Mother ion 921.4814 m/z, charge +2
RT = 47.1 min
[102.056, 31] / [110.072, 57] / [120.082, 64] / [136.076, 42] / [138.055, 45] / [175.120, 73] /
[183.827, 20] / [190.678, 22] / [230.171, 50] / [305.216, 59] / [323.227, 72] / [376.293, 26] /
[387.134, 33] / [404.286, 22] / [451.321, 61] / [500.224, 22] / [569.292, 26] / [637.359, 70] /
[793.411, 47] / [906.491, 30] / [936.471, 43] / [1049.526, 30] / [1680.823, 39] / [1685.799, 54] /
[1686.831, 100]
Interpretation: [TMTpro]-VMEEIPC[Carbamidomethyl]EIYVR [90%]
PTMs: a TMTpro tag on the N-terminus and carbamidomethylation on C7
Chemical formula: C75[13C]7H133N17[15N]2O24S2
Calculated mass: 1840.9388 Da
Precursor error: +5.1 ppm
Share of listed intensity explained: 38%
Cleavages seen: 4 of 11
From protein: Neuropilin and tolloid-like protein 2 (Neto2, Q8BNJ6)
Measured neutral mass: 1840.948 Da
Residues the ladder does not order: M2-E4, P6-V11
Annotation:
immonium E 102.056
immonium Y 136.076
y1 175.120
cleaved tag 305.216
a1 376.293
int. PC[Carbamidomethyl]E 387.134
b1 404.286
b4 793.411
b5 906.491
y7 936.471
y8 1049.526

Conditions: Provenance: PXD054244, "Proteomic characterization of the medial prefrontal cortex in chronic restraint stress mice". The sample is from Mus musculus. Recorded for this sample: material: medial prefrontal cortex. Protein cleavage by trypsin. Acquisition instrument: Orbitrap Fusion Lumos.